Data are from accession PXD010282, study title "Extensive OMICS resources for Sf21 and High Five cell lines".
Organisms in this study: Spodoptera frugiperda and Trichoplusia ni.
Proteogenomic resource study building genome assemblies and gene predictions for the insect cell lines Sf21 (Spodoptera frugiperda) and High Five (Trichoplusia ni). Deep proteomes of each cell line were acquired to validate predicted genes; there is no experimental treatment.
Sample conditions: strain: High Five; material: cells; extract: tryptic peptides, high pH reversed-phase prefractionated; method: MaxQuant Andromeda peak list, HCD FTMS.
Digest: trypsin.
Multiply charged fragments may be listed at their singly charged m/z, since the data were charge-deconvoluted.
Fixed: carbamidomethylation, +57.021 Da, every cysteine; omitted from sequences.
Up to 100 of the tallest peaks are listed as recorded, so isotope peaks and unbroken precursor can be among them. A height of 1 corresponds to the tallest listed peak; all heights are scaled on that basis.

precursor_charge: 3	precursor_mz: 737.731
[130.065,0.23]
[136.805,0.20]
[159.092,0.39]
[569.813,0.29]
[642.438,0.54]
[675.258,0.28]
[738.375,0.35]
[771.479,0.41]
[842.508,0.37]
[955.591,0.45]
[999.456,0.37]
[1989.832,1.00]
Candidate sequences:
1) VVSGAEEQAQWALAEGALLLR 0.90
Formula: C98H159N27O31; Calculated mass: 2210.1695 Da; Intensity explained: 52%; Bond coverage: 5 of 20; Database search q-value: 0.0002; Source protein: La-related protein 7 (LOC113497759, A0A7E5VYS1); Protein positions: 464-484; Protein's organism: Trichoplusia ni; Stretches of unproven order: V1-Q10, W11-A12, G16-R21
Matched peaks:
159.09: imm(W)
642.44: y6
771.48: y7
842.51: y8
955.59: y9
999.46: b10